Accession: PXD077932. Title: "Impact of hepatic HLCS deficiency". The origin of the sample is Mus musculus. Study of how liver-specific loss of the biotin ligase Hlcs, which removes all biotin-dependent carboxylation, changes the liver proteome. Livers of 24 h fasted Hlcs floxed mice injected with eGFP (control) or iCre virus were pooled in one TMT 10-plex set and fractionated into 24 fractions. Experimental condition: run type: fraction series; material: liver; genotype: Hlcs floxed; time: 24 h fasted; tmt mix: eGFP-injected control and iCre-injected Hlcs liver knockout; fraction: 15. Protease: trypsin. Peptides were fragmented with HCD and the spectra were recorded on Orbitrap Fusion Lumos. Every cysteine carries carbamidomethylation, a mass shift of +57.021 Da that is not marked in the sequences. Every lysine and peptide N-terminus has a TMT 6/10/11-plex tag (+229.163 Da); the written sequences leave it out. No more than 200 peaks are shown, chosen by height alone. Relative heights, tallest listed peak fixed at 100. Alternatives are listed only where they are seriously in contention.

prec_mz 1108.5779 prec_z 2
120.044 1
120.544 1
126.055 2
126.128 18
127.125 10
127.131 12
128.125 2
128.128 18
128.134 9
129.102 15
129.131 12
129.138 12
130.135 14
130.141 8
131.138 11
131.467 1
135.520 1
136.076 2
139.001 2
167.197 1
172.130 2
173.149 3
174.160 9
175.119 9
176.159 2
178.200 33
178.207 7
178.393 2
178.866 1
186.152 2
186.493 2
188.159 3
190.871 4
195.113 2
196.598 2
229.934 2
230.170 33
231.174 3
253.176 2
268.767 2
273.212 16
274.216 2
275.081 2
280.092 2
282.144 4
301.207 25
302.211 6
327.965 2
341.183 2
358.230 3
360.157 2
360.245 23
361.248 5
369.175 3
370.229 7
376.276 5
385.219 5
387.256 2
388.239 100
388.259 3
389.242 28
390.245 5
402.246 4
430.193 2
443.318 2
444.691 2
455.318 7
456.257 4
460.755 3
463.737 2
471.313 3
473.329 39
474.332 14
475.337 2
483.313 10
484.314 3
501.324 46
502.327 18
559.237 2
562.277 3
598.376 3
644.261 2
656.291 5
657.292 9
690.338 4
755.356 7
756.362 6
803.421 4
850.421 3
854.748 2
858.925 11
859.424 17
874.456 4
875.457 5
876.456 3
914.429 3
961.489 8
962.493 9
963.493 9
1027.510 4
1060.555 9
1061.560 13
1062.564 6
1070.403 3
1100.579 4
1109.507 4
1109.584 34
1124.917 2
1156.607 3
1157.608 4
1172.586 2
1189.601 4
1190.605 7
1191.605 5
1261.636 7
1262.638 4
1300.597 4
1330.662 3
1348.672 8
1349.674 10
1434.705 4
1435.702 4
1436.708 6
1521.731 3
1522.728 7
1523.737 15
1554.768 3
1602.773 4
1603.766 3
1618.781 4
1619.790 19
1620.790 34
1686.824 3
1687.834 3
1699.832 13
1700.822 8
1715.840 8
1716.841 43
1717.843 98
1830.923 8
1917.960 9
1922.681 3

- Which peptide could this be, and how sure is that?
  ASLPPSSSAEVSAIQCNIR
Estimated confidence: firm, 99%
Also possible: -

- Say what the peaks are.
  126.13 reporter, 127.13 reporter, 127.13 reporter, 128.13 reporter, 128.13 reporter, 128.13 reporter, 129.13 reporter, 129.14 reporter, 130.14 reporter, 130.14 reporter, 131.14 reporter, 175.12 y1, 230.17 cleaved tag, 231.17 cleaved tag isotope, 273.21 a1, 274.22 a1 isotope, 282.14 PPS internal, 301.21 b1, 302.21 b1 isotope, 360.25 a2, 361.25 a2 isotope, 369.18 PPSS internal, 370.23 b2-H2O, 385.22 y3-NH3, 388.24 b2, 389.24 b2 isotope, 390.25 b2 2nd isotope, 402.25 y3, 430.19 PSSSA internal, 473.33 a3, 474.33 a3 isotope, 475.34 a3 2nd isotope, 483.31 b3-H2O, 484.31 b3-H2O isotope, 501.32 b3, 502.33 b3 isotope, 559.24 PSSSAE internal, 562.28 y4, 598.38 b4, 690.34 y5, 803.42 y6, 874.46 y7, 961.49 y8, 962.49 y8 isotope, 963.49 y8 2nd isotope, 1060.56 y9, 1156.61 b10, 1157.61 b10 isotope, 1189.60 y10, 1434.71 y13, 1435.70 y13 isotope, 1436.71 y13 2nd isotope, 1521.73 y14, 1618.78 y15, 1715.84 y16